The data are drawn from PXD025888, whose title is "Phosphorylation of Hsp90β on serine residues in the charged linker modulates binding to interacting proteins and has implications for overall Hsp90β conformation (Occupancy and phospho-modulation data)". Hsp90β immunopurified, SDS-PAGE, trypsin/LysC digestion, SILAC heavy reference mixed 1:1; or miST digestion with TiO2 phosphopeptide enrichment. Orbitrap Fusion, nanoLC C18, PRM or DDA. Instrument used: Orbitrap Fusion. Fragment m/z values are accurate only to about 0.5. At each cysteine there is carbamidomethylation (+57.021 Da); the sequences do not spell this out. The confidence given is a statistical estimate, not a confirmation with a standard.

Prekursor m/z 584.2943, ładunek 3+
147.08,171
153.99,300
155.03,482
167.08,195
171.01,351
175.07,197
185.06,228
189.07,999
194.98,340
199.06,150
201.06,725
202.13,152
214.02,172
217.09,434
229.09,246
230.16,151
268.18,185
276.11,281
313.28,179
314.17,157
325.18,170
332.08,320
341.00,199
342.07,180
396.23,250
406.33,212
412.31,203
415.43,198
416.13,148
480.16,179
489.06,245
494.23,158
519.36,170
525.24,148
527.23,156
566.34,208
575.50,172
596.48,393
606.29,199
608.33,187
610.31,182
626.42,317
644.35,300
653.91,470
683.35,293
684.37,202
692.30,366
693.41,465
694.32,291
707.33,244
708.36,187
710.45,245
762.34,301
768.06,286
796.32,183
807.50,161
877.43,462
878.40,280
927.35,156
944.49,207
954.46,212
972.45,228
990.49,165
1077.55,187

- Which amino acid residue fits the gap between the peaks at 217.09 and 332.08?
  The difference is 114.99, which corresponds to aspartate (D), residue mass 115.03.

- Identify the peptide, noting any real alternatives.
  SEDLDNSIDK(+8)TEAGIK(+8)
Certainty: near certain, 99%
Competing matches: n/a

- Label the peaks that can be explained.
  y1 +K(+8) (155.03) | y2 +I (268.18) | y3 +G (325.18) | y4 +A (396.23) | y5 +E (525.24) | y6 +T (626.42) | y7 +K(+8) (762.34) | y8 +D (877.43) | y9 +I (990.49) | y10 +S (1077.55) | y11(2+) +N (596.48) | y12(2+) +D (653.91) | y13(2+) +L (710.45) | y14(2+) +D (768.06) | b2 +SE (217.09) | b3 +D (332.08) | y6-H2O (608.33) | b2-H2O (199.06) | a2 (189.07) | y8+i (878.40)

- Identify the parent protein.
  Structural maintenance of chromosomes protein 3 (SMC3, Q9UQE7), residues 880 to 895.

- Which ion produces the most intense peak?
  That peak, m/z 189.07, is a2: the first 2 residues (SE), charge 1+, minus CO.

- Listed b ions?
  b2 and b3.